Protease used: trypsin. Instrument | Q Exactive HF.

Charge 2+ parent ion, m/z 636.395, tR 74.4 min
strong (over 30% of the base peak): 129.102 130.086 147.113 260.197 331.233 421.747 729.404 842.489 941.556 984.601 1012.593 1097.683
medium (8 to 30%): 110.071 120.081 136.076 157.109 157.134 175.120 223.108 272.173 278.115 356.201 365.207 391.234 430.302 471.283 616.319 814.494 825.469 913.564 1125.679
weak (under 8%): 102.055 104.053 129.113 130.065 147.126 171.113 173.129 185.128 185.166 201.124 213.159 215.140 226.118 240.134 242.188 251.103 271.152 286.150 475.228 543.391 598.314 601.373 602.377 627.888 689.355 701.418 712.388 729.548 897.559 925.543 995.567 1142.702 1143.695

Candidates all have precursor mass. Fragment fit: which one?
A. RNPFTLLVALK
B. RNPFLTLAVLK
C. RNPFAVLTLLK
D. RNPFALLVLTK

The answer is A. b and y ions matched: 15 for A, 11 for B, 5 for C and 3 for D.

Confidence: 0.99
Marked peaks:
ion	m/z
Imm-F	120.081
y1-H2O	129.102
a1	129.113
y1-NH3	130.086
y1	147.113
int. AL-CO	157.134
int. VA	171.113
int. AL	185.128
int. LV-CO	185.166
int. LV	213.159
int. TL	215.140
y2-H2O	242.188
y2	260.197
b2	271.152
y3	331.233
b6-H2O^2	356.201
b6^2	365.207
b7^2	421.747
y4	430.302
b8^2	471.283
y5	543.391
b5-H2O	598.314
b5	616.319
p-NH3^2	627.888
b6	729.404
a7	814.494
b7-NH3	825.469
b7	842.489
a8	913.564
b8	941.556
a9	984.601
b9-NH3	995.567
b9	1012.593
a10	1097.683
b10	1125.679